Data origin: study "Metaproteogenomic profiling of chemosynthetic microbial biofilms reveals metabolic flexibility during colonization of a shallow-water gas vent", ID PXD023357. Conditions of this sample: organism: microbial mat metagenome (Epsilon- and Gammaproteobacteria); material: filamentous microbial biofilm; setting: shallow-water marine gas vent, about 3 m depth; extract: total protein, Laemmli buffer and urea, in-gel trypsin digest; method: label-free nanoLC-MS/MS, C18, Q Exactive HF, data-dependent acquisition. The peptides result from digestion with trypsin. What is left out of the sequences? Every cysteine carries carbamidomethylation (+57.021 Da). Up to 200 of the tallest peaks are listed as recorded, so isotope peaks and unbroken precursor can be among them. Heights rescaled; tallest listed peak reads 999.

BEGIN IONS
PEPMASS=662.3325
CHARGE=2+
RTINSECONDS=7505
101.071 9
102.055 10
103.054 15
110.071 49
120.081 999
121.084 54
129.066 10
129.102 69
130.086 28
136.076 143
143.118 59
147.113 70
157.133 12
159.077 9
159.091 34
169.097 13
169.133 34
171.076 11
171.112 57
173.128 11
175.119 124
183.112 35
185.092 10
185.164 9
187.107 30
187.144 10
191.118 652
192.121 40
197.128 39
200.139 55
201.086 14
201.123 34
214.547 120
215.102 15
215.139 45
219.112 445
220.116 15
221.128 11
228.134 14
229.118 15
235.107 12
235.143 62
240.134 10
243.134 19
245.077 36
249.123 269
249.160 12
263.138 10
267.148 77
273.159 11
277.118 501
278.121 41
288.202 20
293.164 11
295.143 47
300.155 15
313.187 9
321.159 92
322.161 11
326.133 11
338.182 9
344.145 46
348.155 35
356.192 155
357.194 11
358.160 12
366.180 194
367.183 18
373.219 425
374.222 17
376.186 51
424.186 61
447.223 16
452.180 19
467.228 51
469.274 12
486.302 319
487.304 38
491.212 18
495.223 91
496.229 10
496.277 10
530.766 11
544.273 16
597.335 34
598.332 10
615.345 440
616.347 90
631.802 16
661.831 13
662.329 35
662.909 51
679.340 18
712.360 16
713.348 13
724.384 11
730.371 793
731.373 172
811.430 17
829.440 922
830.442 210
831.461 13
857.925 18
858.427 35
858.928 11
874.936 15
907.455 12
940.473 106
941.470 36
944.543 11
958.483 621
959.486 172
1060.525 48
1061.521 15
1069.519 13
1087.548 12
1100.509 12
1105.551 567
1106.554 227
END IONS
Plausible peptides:
1) AFFEVDELPTR - near certain, 99%
Modified residues: none
Formula: C61H90N14O19
Error: -0.2 ppm
Cleavages seen: 8 of 10
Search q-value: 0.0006
Residues the ladder does not order: A1-F2, P9-T10
What each peak is: 102.06: E immonium | 120.08: F immonium | 121.08: F immonium iso1 | 175.12: y1 | 187.11: internal VD-CO | 191.12: a2 | 192.12: a2 iso1 | 201.12: internal EV-CO | 215.10: internal VD | 215.14: internal EL-CO | 219.11: b2 | 220.12: b2 iso1 | 229.12: internal EV | 243.13: internal EL | 245.08: internal DE | 249.12: internal FE-CO | 267.15: internal FF-CO | 277.12: internal FE | 278.12: internal FE iso1 | 295.14: internal FF | 326.13: internal EVD-H2O | 338.18: a3 | 344.15: internal EVD | 356.19: y3-NH3 | 357.19: y3-NH3 iso1 | 358.16: internal DEL | 366.18: b3 | 367.18: b3 iso1 | 373.22: y3 | 374.22: y3 iso1 | 376.19: internal FEV | 424.19: internal FFE | 467.23: a4 | 469.27: y4-NH3 | 486.30: y4 | 487.30: y4 iso1 | 491.21: internal FEVD | 495.22: b4 | 496.23: b4 iso1 | 544.27: y9-H2O++ | 597.34: y5-H2O | 615.35: y5 | 616.35: y5 iso1 | 662.33: p++ | 712.36: y6-H2O | 713.35: y6-NH3 | 730.37: y6 | 731.37: y6 iso1 | 811.43: y7-H2O | 829.44: y7 | 830.44: y7 iso1 | 940.47: y8-H2O | 941.47: y8-H2O iso1 | 958.48: y8 | 959.49: y8 iso1 | 1087.55: y9-H2O | 1105.55: y9 | 1106.55: y9 iso1